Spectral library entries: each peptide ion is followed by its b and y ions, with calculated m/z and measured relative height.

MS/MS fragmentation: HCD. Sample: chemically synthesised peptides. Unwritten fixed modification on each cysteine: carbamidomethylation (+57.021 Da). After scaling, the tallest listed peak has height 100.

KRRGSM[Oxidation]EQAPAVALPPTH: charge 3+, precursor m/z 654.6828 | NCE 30
156.08 <87> = y1
257.12 <5> = y2
354.18 <13> = y3
431.22 <5> = b7(2+)
451.23 <74> = y4
451.76 <2> = y9(2+)
495.25 <2> = b8(2+)
530.77 <6> = b9(2+)
564.31 <3> = y5
579.30 <2> = b10(2+)
614.81 <8> = b11(2+)
635.35 <2> = y6
664.35 <13> = b12(2+)
699.87 <44> = b13(2+)
734.42 <1> = y7
756.41 <100> = b14(2+)
804.94 <9> = b15(2+)
853.46 <3> = b16(2+)
902.51 <2> = y9
903.99 <21> = b17(2+)

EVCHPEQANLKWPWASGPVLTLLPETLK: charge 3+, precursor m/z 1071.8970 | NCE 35
147.11 <20> = y1
229.12 <7> = b2
260.20 <9> = y2
361.24 <17> = y3
389.15 <8> = b3
526.21 <34> = b4
587.34 <100> = y5
700.42 <18> = y6
746.85 <13> = b12(2+)
795.38 <6> = b13(2+)
813.51 <10> = y7
880.36 <13> = b7
914.56 <15> = y8
951.40 <16> = b8
1027.64 <14> = y9
1065.44 <25> = b9
1178.53 <26> = b10
1223.76 <14> = y11
1280.78 <15> = y12
1306.62 <14> = b11
1367.81 <18> = y13
1438.85 <15> = y14
1721.98 <14> = y16

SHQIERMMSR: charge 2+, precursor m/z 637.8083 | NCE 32
175.12 <47> = y1
225.10 <100> = b2
262.15 <7> = y2
340.67 <3> = y5(2+)
353.16 <38> = b3
376.20 <3> = b6(2+)
441.72 <4> = b7(2+)
466.24 <9> = b4
524.23 <13> = y4
525.76 <10> = y8(2+)
594.29 <15> = y9(2+)
595.28 <9> = b5
680.33 <12> = y5
751.38 <7> = b6
1013.47 <6> = b8
1050.52 <4> = y8
1100.50 <16> = b9

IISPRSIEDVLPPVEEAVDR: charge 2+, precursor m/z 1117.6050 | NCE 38
175.12 <60> = y1
227.18 <3> = b2
460.25 <14> = y4
567.36 <3> = b5
589.29 <14> = y5
718.34 <3> = y6
896.52 <5> = b8
914.46 <4> = y8
961.00 <9> = y17(2+)
1011.55 <100> = b9
1110.62 <15> = b10
1124.59 <12> = y10
1223.66 <64> = y11
1223.70 <64> = b11
1338.69 <10> = y12

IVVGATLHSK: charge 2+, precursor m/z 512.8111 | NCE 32
147.11 <1> = y1
213.16 <54> = b2
234.14 <3> = y2
312.23 <2> = b3
328.69 <1> = y6(2+)
357.20 <4> = y7(2+)
371.20 <17> = y3
406.73 <13> = y8(2+)
456.27 <3> = y9(2+)
484.29 <5> = y4
585.34 <7> = y5
656.37 <8> = y6
713.39 <55> = y7
812.46 <100> = y8
911.53 <10> = y9

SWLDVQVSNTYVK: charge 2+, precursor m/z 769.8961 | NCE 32
147.11 <6> = y1
246.18 <7> = y2
274.12 <100> = b2
387.20 <8> = b3
409.24 <7> = y3
502.23 <17> = b4
510.29 <9> = y4
601.30 <5> = b5
624.34 <9> = y5
711.37 <37> = y6
729.36 <2> = b6
810.44 <32> = y7
938.49 <33> = y8
1037.56 <21> = y9
1152.59 <41> = y10
1265.67 <30> = y11

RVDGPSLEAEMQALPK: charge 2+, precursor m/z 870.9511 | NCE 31
147.11 <12> = y1
244.17 <100> = y2
357.25 <10> = y3
371.20 <35> = b3
427.72 <2> = b8(2+)
428.23 <2> = b4
428.29 <5> = y4
463.24 <7> = b9(2+)
527.76 <23> = b10(2+)
593.28 <11> = b11(2+)
612.31 <2> = b6
657.31 <11> = b12(2+)
687.39 <2> = y6
692.83 <28> = b13(2+)
725.39 <6> = b7
749.37 <2> = b14(2+)
854.44 <11> = b8
925.47 <11> = b9
1054.52 <30> = b10
1185.56 <11> = b11
1313.62 <6> = b12
1370.70 <8> = y13
1384.65 <20> = b13
1497.74 <40> = b14

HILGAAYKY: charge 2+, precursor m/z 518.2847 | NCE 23
182.08 <26> = y1
251.15 <67> = b2
310.18 <27> = y2
364.23 <8> = b3
427.75 <12> = b8(2+)
473.24 <7> = y3
492.29 <9> = b5
563.33 <32> = b6
615.31 <2> = y5
672.34 <16> = y6
726.39 <100> = b7
785.42 <89> = y7
898.50 <19> = y8

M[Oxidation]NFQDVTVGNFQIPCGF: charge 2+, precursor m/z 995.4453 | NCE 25
262.09 <1> = b2
383.14 <6> = y3
480.19 <100> = y4
537.21 <1> = b4
593.28 <7> = y5
652.24 <1> = b5
721.33 <2> = y6
751.31 <6> = b6
852.36 <3> = b7
868.40 <1> = y7
951.42 <4> = b8
1039.47 <3> = y9
1239.58 <2> = y11
1269.56 <1> = b11
1510.70 <9> = b13